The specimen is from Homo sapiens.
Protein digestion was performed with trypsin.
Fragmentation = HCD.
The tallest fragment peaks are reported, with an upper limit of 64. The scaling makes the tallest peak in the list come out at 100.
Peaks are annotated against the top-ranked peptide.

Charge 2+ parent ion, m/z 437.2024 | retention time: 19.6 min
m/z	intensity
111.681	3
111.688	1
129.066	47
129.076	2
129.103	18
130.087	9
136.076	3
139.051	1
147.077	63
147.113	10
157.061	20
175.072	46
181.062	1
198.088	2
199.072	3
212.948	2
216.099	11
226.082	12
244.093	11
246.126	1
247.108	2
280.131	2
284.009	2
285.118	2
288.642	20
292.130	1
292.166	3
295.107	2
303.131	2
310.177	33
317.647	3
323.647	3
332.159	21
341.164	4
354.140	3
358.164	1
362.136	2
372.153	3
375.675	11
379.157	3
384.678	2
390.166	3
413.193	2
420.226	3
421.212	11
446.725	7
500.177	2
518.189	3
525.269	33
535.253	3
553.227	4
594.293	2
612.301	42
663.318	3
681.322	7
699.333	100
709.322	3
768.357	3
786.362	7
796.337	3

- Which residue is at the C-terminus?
  It is lysine (K).

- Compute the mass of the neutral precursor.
  By the relation M = (m/z − 1.00728) × 2, M is 872.390 Da.

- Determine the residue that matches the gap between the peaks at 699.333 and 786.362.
  The match is serine (S): gap 87.029, residue mass 87.032.

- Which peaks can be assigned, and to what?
  y1 +K	147.113
y2 +Y	310.177
y4 +SQ	525.269
y5 +S	612.301
y6 +S	699.333
y7 +S	786.362
b2 +SS	175.072
y1-H2O	129.103
y1-NH3	130.087
y2-H2O	292.166
y3-H2O	420.226
y3-NH3	421.212
y5-H2O	594.293
y6-H2O	681.322
y6-H2O++	341.164
y7-H2O	768.357
y7-H2O++	384.678
b2-H2O	157.061
b3-H2O	244.093
a2	147.077
int SQ-H2O	198.088
int SQ	216.099
int SSQ-H2O	285.118
int QY	292.130
int SSQ	303.131
int SSSQ	390.166
imm. Y	136.076

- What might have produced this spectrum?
    SSSSSQYK - 99%

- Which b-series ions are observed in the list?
  b2.

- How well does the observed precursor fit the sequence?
  The error is +3.1 ppm, given a calculated m/z of 437.2011.

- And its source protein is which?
  GRAM domain-containing protein 2B (GRAMD2B, Q96HH9), residues 100 to 107.